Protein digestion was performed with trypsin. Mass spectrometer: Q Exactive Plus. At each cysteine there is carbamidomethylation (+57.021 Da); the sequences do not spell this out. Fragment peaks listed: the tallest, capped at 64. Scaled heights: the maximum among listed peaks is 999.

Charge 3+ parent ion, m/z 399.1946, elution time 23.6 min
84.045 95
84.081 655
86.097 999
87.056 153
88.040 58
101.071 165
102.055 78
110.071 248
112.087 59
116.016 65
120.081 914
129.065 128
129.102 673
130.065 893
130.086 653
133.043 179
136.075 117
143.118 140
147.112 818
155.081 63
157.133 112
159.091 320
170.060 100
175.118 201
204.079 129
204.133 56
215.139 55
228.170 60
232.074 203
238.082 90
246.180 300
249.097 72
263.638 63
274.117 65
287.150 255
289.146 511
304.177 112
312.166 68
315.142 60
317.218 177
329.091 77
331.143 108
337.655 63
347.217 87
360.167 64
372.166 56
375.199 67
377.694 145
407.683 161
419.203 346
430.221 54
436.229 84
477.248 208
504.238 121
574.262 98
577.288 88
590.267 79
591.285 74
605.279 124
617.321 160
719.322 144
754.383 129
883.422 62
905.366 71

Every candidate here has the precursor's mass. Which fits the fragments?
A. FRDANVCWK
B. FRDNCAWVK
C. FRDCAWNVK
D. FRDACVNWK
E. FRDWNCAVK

Option E: FRDWNCAVK. The counts of b and y ions that match are 3 for A, 4 for B, 4 for C, 3 for D and 10 for E.

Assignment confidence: 0.99
Explained peaks:
147.112	y1+
246.180	y2+
317.218	y3+
477.248	y4+
591.285	y5+
304.177	b2+
419.203	b3+
605.279	b4+
719.322	b5+
360.167	b5++
129.102	y1-H2O+
130.086	y1-NH3+
228.170	y2-H2O+
574.262	y5-NH3+
287.150	b2-NH3+
577.288	a4+
331.143	internal-CAV
84.081	immonium K-NH3
87.056	immonium N
88.040	immonium D
112.087	immonium R-NH3
120.081	immonium F
133.043	immonium C(cam)
159.091	immonium W